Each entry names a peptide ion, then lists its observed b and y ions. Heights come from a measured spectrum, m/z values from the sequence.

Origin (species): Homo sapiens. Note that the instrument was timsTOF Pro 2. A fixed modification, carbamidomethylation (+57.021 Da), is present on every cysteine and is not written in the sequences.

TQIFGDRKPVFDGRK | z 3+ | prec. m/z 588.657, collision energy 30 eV
343.198(44) (b3)
360.235(33) (y3)
409.730(48) (y7++)
551.828(27) (y9++)
622.331(18) (y5)
637.852(38) (y11++)
662.314(37) (b6)
711.386(98) (y12++)
721.399(35) (y6)
731.378(28) (b13++)
767.928(100) (y13++)
818.452(17) (y7)
946.510(20) (b8)
946.547(27) (y8)

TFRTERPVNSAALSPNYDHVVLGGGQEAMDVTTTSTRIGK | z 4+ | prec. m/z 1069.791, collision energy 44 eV
762.447(42) (y7)
863.495(100) (y8)
1010.498(38) (b18++)
1011.020(52) (y20++)
1380.715(58) (y13)

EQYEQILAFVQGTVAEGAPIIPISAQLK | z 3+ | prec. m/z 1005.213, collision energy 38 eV
378.734(42) (y7++)
388.255(27) (y3)
421.172(21) (b3)
459.293(27) (y4)
540.345(52) (y10++)
546.325(20) (y5)
550.214(24) (b4)
575.863(23) (y11++)
604.374(39) (y12++)
668.895(20) (y13++)
678.273(18) (b5)
704.414(33) (y14++)
756.461(57) (y7)
791.357(17) (b6)
832.983(28) (y17++)
869.545(22) (y8)
897.012(30) (y18++)
904.441(28) (b7)
946.546(23) (y19++)
975.478(45) (b8)
982.630(20) (y9)
1020.080(13) (y20++)
1055.599(3) (y21++)
1079.682(100) (y10)
1122.547(23) (b9)
1150.719(17) (y11)
1207.741(24) (y12)
1221.615(27) (b10)
1336.783(10) (y13)
1349.674(15) (b11)
1407.821(9) (y14)
1507.743(15) (b13)
1606.811(15) (b14)
1677.848(14) (b15)